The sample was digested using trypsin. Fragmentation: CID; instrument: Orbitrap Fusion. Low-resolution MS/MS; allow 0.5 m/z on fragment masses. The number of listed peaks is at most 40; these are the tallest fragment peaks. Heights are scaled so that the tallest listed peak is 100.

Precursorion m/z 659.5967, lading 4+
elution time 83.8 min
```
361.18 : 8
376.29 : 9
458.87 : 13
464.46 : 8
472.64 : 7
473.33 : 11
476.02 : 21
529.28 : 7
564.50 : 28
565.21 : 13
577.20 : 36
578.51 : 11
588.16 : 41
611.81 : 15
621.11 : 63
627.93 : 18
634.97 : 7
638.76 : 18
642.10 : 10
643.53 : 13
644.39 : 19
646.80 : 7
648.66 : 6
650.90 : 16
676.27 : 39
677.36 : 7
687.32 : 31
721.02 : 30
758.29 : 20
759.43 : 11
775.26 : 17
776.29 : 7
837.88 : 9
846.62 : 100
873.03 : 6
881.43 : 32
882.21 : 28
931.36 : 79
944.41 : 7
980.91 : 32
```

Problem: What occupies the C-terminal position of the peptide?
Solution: The residue is arginine (R).

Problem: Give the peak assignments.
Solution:
y3 361.18
y4 476.02
y5 577.20
y6 676.27
y7 775.26
y9++ 473.33
y15++ 846.62
b3 529.28
b4 644.39
b6 944.41
b13++ 881.43
b13+++ 588.16
b14++ 931.36
b14+++ 621.11
b15++ 980.91
b16+++ 687.32
b17+++ 721.02
b12+++ or y15+++ 564.50
b5 or y7-NH3 758.29
y6 13C 677.36
y7 13C 776.29

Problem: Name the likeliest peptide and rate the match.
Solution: [TMT6plex]-SIVDNWPENHVK[Acetyl]AVVVTDGER (prob. 99%)

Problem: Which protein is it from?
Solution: NAD-dependent malic enzyme, mitochondrial (ME2, P23368), residues 145 to 165.